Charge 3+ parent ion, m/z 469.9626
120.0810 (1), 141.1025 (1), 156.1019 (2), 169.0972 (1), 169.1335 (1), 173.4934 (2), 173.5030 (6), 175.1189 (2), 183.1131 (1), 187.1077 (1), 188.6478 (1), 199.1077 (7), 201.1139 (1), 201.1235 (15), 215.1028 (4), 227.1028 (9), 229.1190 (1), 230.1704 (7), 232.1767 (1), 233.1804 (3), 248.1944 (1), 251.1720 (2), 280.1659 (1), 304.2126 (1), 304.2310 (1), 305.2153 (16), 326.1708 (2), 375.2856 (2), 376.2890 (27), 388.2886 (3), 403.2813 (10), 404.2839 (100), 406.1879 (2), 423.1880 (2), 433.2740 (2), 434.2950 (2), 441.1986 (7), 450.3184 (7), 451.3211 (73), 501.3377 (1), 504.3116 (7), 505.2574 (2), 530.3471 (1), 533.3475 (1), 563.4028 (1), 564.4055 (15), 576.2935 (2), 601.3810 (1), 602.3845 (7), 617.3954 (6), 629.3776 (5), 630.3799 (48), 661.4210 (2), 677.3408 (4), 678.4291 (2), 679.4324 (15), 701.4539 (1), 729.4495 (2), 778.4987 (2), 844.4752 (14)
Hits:
1) (+304.21)-VPEVDIK(+304.21)	near certain
Elemental formula: C52[13C]14H112N10[15N]4O18; Calculated mass: 1406.8630 Da; Precursor mass error: +2.1 ppm; Share of listed intensity explained: 79%; Source protein: AHNAK nucleoprotein (Ahnak, E9Q616); Organism: Mus musculus; Observed mass: 1406.866 Da
Annotation:
- y1, 451.3211
- y2, 564.4055
- y3, 679.4324
- y4, 778.4987
- b1, 404.2839
- b2, 501.3377
- b3, 630.3799
- b4, 729.4495
- b5, 844.4752
- y1-NH3, 434.2950
- y3-H2O, 661.4210
- a1, 376.2890
- a3, 602.3845
- a4, 701.4539
- int. VD-CO, 187.1077
- int. PE-CO, 199.1077
- int. EV-CO, 201.1235
- int. VD, 215.1028
- int. PE, 227.1028
- int. EV, 229.1190
- int. PEV, 326.1708
- int. PEVD, 441.1986
- cleaved tag, 305.2153

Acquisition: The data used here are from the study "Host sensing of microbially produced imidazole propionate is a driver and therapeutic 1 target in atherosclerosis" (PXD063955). Sample: Mus musculus. The enzyme used for digestion was trypsin. Instrument: Orbitrap Fusion; fragmentation: HCD.